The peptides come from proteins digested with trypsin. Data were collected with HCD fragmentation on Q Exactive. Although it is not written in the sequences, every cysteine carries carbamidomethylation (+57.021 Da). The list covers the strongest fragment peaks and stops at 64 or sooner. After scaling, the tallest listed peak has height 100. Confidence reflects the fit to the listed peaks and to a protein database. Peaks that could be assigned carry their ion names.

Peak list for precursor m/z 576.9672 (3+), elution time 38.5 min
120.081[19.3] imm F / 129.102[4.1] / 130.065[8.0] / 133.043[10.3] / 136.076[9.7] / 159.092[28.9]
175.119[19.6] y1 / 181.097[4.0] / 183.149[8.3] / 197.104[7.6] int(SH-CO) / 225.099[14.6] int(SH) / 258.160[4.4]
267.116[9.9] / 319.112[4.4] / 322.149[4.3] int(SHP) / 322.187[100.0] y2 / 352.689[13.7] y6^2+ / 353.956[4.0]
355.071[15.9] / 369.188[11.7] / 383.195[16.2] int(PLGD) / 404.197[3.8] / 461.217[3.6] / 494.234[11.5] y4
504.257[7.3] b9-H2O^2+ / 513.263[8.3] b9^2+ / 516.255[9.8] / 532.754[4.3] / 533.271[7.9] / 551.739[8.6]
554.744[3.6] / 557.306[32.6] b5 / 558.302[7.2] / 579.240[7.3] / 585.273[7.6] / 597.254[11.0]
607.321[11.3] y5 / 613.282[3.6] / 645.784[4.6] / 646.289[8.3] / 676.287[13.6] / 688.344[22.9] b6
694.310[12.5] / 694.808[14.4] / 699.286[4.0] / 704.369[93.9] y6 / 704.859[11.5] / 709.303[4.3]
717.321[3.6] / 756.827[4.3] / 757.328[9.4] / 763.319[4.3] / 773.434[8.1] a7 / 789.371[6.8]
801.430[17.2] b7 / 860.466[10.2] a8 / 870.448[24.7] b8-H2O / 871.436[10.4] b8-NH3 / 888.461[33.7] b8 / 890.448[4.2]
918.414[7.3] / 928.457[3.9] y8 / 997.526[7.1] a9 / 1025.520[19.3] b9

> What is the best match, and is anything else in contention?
{"RLTADMISHPLGDFR": "firm, 99%"}

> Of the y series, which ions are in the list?
y1, y2, y4, y5, y6 and y8.

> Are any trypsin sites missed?
The count is 1, after R1.